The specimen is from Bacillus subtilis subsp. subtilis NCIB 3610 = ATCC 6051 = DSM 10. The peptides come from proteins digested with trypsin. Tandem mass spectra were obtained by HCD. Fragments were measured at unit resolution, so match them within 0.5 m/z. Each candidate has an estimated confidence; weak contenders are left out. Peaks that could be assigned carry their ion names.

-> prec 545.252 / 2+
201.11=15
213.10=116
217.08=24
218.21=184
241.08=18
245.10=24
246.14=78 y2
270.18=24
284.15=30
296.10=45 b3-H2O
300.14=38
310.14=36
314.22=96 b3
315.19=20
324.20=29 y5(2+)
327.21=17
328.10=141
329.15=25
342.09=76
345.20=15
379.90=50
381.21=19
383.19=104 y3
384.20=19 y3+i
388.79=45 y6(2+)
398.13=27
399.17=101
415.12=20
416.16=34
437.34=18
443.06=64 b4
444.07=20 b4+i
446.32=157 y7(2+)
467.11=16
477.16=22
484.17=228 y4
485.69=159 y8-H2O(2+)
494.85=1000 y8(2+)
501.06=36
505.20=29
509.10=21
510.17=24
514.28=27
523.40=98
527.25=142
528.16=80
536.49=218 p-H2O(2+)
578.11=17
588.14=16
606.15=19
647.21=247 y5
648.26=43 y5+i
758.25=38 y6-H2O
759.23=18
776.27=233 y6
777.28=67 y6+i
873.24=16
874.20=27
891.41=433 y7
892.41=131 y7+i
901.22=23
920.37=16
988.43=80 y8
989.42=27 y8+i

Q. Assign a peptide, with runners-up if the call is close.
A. TPDEYTHAR
Conf.: confident
Not ruled out: none

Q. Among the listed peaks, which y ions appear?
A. y2, y3, y4, y5, y6, y7 and y8.